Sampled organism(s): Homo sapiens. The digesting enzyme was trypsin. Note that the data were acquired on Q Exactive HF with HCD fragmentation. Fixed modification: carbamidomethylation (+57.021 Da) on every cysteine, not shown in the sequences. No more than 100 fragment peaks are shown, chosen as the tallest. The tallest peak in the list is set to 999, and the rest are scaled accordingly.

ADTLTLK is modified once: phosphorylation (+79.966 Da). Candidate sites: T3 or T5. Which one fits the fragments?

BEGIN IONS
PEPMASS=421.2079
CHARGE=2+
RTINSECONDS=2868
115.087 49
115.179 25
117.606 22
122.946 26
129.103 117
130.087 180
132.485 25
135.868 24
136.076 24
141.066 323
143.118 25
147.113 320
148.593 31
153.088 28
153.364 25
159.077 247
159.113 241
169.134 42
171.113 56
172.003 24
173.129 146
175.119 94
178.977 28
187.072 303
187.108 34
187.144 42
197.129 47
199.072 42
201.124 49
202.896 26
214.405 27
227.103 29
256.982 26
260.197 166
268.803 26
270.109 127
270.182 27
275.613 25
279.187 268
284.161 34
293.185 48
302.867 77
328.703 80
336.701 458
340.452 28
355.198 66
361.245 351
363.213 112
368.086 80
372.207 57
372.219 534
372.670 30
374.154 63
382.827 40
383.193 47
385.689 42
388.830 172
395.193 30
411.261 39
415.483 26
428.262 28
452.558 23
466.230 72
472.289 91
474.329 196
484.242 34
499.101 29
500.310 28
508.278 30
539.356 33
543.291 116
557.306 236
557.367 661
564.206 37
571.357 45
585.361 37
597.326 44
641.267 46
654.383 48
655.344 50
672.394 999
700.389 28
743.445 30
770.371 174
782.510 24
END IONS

The modification is located at T3, i.e. ADT[+79.9663]LTLK. Looking at y3 at 361.245, b3 at 368.086 and y4 at 474.329, the match is with T3, not with T5.

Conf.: very strong
Marked peaks: 129.103 [y1-H2O] | 130.087 [y1-NH3] | 147.113 [y1] | 159.077 [a2] | 187.072 [b2] | 260.197 [y2] | 270.109 [b3-H3PO4] | 279.187 [y5-H3PO4(2+)] | 336.701 [y6-H3PO4(2+)] | 361.245 [y3] | 368.086 [b3] | 372.219 [precursor-H3PO4(2+)] | 383.193 [b4-H3PO4] | 385.689 [y6(2+)] | 474.329 [y4] | 484.242 [b5-H3PO4] | 557.367 [y5-H3PO4] | 564.206 [b5-H2O] | 597.326 [b6-H3PO4] | 655.344 [y5] | 672.394 [y6-H3PO4] | 770.371 [y6]